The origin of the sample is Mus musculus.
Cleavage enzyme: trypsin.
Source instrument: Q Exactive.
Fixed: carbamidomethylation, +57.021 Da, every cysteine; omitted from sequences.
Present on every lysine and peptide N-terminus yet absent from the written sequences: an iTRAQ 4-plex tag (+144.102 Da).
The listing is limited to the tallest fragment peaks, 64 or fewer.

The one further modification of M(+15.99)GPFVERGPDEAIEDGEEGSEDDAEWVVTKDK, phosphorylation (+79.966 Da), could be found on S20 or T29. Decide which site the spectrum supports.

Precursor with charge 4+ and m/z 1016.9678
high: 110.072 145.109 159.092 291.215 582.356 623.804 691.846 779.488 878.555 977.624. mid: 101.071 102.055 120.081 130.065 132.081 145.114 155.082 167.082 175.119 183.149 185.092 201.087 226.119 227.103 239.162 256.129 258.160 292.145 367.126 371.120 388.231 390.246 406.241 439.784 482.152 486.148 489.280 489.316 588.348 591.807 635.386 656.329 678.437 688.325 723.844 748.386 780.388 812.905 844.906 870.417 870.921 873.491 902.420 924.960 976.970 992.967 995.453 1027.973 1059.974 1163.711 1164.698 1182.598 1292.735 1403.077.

Take y7++ at 582.356, y4 at 779.488 and y5 at 878.555: this evidence fits S20 and not T29. The modified residue is S20: M(+15.99)GPFVERGPDEAIEDGEEGS(+79.97)EDDAEWVVTKDK.

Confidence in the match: confident, 99%
Marked peaks:
  291.215 y1
  159.092 immonium W
  878.555 y5
  779.488 y4
  582.356 y7++
  977.624 y6
  623.804 b10++
  145.109 intact tag
  723.844 b12++
  678.437 y3
  406.241 y2
  1059.974 b18++
  1163.711 y7
  102.055 immonium E
  780.388 b13++
  292.145 b1
  902.420 b15++
  390.246 y4++
  120.081 immonium F
  688.325 b11++
  844.906 b14++
  439.784 y5++
  995.453 b17++
  201.087 internal EA
  1182.598 b10-CH4SO
  489.316 y6++
  588.348 internal VTKD
  155.082 internal GP
  1292.735 y8
  388.231 y2-H2O
  489.280 internal TKD
  924.960 y14-H3PO4++